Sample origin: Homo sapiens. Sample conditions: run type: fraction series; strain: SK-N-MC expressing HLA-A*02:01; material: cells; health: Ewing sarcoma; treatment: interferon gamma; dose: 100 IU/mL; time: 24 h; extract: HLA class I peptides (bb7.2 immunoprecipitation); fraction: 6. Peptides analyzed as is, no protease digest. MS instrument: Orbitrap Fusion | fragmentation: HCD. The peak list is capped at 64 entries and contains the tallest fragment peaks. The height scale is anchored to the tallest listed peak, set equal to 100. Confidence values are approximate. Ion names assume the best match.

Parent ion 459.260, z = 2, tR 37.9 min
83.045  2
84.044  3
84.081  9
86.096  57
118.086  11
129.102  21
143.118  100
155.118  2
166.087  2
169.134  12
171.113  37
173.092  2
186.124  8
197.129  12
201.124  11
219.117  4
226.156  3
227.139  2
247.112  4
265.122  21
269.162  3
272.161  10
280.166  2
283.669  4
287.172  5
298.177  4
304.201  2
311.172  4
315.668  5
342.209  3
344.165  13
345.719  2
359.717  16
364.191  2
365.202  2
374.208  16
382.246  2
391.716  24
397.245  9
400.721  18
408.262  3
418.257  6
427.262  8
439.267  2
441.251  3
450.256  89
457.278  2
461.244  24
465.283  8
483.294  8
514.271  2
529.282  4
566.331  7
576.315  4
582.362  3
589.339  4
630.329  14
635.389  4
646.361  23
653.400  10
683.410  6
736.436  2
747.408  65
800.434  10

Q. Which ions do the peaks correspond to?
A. {"y1 +V": 118.086, "y2 +M(ox)": 265.122, "y3 +V": 364.191, "y4 +P": 461.244, "y5 +K": 589.339, "y6 +G": 646.361, "y7 +T": 747.408, "y7^2": 374.208, "b2 +GL": 171.113, "b3 +T": 272.161, "b5 +GK": 457.278, "b7 +PV": 653.400, "b8 +M(ox)": 800.434, "b8^2": 400.721, "y2-CH4SO": 201.124, "y2-H2O": 247.112, "y4-CH4SO": 397.245, "y6-CH4SO": 582.362, "y7-CH4SO": 683.410, "y7-CH4SO^2": 342.209, "y7-H2O^2": 365.202, "b4-H2O": 311.172, "b5-H2O": 439.267, "b7-H2O": 635.389, "b8-CH4SO": 736.436, "b8-H2O^2": 391.716, "a2": 143.118, "p-CH4SO^2": 427.262, "p-H2O^2": 450.256, "internal-PV-CO": 169.134, "internal-GK": 186.124, "internal-PV": 197.129, "internal-KP": 226.156, "internal-TGK-H2O": 269.162, "internal-TGK": 287.172, "internal-PVM(ox)": 344.165, "internal-GKPV": 382.246, "immonium K-NH3": 84.081, "immonium L/I": 86.096}

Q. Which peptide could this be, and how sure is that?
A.
1. GLTGKPVM(ox)V (prob. 99%)

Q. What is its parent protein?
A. Small nuclear ribonucleoprotein F (SNRPF, P62306), residues 13 to 21.

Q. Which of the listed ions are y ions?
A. y1, y2, y3, y4, y5, y6 and y7.